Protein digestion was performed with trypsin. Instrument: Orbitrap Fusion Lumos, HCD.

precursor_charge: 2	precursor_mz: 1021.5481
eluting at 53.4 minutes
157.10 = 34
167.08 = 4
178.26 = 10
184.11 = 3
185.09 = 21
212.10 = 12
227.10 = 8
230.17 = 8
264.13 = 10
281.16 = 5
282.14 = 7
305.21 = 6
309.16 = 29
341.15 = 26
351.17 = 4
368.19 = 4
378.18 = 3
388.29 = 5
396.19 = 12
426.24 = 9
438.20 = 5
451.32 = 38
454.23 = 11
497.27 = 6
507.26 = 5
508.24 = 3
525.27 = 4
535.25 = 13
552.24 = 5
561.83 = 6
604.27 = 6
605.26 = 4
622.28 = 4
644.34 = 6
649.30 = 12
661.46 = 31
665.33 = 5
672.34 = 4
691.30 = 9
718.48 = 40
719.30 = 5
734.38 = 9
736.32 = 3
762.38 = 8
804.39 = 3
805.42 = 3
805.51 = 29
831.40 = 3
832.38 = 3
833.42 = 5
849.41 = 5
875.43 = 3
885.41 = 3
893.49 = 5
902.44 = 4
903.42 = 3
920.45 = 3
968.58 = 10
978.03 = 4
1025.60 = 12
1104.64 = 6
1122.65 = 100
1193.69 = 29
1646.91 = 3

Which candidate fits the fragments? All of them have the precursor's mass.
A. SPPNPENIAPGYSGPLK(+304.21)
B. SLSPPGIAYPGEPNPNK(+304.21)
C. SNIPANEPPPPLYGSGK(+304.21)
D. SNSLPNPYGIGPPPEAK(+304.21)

It is A, SPPNPENIAPGYSGPLK(+304.21).

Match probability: 0.99
Fragment matches: 451.32 is y1 +K(+304.21), 661.46 is y3 +PL, 718.48 is y4 +G, 805.51 is y5 +S, 968.58 is y6 +Y, 1025.60 is y7 +G, 1122.65 is y8 +P, 561.83 is y8++, 1193.69 is y9 +A, 1646.91 is y13, 978.03 is y16++ +PPN, 185.09 is b2 +SP, 282.14 is b3 +P, 396.19 is b4 +N, 622.28 is b6 +PE, 736.32 is b7 +N, 849.41 is b8 +I, 920.45 is b9 +A, 1104.64 is y8-H2O, 167.08 is b2-H2O, 264.13 is b3-H2O, 378.18 is b4-H2O, 604.27 is b6-H2O, 605.26 is b6-NH3, 719.30 is b7-NH3, 831.40 is b8-H2O, 832.38 is b8-NH3, 902.44 is b9-H2O, 903.42 is b9-NH3, 157.10 is a2, 368.19 is a4, 184.11 is int PN-CO, 212.10 is int PN, 227.10 is int PE, 309.16 is int PPN, 341.15 is int NPE, 438.20 is int PNPE, 454.23 is int PENI, 525.27 is int PENIA, 535.25 is int PPNPE, 552.24 is int PNPEN, 649.30 is int PPNPEN, 665.33 is int PNPENI, 305.21 is intact tag